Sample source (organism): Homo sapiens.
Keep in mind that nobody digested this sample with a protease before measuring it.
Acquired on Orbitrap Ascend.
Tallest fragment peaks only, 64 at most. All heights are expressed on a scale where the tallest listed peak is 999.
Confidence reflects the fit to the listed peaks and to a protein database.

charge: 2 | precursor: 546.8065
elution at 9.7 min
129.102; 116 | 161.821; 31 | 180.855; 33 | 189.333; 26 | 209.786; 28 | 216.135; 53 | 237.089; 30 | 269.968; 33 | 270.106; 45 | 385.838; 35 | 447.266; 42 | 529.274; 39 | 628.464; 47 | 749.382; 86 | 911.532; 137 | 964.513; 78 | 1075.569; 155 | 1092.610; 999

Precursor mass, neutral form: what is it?
Neutral mass = 2 × (m/z − 1.00728) = 1091.598 Da.

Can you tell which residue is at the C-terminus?
Y, tyrosine.

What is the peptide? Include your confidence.
KSKPVEKNY (confidence 99%)

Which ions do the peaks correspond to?
749.382 (y6), 964.513 (y8), 216.135 (b2), 911.532 (b8), 447.266 (b8-H2O 2+), 1092.610 (parent)

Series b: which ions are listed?
b2 and b8.

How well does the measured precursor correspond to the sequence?
A theoretical m/z of 546.8060 puts the error at +0.9 ppm.

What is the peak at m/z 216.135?
That peak, m/z 216.135, is b2: the first 2 residues (KS), charge 1+.

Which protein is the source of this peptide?
DNA polymerase alpha catalytic subunit (POLA1, P09884), residues 431 to 439.